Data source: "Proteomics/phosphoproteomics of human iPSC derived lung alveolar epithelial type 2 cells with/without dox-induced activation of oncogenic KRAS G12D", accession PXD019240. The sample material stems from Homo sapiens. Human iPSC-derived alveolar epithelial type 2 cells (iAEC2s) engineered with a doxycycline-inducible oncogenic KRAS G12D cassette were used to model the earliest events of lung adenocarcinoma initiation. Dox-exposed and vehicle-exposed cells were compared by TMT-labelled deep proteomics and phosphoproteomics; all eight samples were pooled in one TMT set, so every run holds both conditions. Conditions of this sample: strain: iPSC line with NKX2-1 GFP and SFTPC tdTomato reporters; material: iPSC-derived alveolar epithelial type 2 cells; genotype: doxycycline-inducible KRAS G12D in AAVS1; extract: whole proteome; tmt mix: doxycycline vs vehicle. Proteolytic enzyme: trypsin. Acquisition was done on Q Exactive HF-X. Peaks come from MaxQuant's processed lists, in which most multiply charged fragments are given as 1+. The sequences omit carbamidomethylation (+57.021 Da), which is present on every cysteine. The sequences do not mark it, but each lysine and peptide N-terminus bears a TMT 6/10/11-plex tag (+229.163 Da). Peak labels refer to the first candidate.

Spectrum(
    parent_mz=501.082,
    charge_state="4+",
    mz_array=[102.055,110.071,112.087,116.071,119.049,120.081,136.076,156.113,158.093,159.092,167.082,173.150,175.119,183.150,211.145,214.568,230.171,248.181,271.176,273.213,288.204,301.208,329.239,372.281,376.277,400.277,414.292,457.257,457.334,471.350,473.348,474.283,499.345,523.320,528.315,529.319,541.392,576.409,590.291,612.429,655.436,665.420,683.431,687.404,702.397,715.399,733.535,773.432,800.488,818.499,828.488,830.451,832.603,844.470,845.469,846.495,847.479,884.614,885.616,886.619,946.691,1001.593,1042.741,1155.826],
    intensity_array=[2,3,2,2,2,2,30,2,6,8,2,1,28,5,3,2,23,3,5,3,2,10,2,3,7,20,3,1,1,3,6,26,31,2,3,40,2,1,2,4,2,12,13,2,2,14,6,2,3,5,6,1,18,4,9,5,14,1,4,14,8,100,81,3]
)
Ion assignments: [(376.28, "y1"), (733.54, "y2"), (832.60, "y3"), (473.35, "y4++"), (1042.74, "y5"), (1155.83, "y6"), (301.21, "b1"), (400.28, "b2"), (499.35, "b3"), (683.43, "b5"), (846.50, "b6"), (665.42, "b5-H2O"), (828.49, "b6-H2O"), (273.21, "a1"), (372.28, "a2"), (471.35, "a3"), (655.44, "a5"), (818.50, "a6"), (183.15, "internal IP-CO"), (211.15, "internal IP"), (457.33, "internal VK"), (136.08, "imm Y"), (230.17, "cleaved tag")]
Matches:
1) AVVPSYIPLVKK [99%]
Mods: only the fixed ones; Chemical formula: C88[13C]12H168N17[15N]3O21; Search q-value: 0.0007; Organism: Homo sapiens; Neutral mass: 2000.299 Da; Stretches of unproven order: P4-S5